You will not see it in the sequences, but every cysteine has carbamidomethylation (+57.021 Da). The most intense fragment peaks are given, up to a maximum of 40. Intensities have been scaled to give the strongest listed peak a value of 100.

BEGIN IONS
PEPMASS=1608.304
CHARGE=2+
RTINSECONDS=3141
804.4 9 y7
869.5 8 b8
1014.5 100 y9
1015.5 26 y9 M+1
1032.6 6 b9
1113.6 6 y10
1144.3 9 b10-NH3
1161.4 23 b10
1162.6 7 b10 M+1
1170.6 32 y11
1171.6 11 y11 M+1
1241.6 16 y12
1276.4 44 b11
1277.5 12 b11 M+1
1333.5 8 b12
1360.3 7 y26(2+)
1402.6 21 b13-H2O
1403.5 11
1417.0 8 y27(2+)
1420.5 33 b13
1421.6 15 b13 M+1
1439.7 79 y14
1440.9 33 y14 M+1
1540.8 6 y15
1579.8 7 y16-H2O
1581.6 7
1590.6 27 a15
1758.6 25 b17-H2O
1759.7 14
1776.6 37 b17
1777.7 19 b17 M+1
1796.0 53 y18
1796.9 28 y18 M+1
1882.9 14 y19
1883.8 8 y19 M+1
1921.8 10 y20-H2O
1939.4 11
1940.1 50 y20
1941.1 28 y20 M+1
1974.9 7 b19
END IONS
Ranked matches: {"NGIVIEQDYEN[Deamidated]GSPTGTPTAGVPITDLTINK": 0.85, "N[Deamidated]GIVIEQDYENGSPTGTPTAGVPITDLTINK": 0.05}
Mods: deamidation on N11
Chemical formula: C139H223N35O52
Observed mass: 3214.593 Da
Order not shown by the fragments: N1-V4, E6-D8, P14-G16, P18-T19, P23-I24, T25-K31

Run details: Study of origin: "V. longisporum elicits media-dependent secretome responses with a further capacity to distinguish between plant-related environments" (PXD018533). The sample derives from Verticillium longisporum. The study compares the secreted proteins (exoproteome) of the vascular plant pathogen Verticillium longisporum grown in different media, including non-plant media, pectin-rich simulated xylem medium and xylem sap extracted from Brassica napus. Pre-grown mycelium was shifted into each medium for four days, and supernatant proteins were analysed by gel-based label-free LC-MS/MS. Recorded for this sample: strain: Vl43; material: culture supernatant (exoproteome); medium: simulated xylem medium; time: 4 days in test medium after 4 days pre-culture. Protease for the digest: trypsin. Instrument: LTQ Orbitrap Velos; fragmentation: CID. The fragment scans are low resolution (about ±0.5 m/z).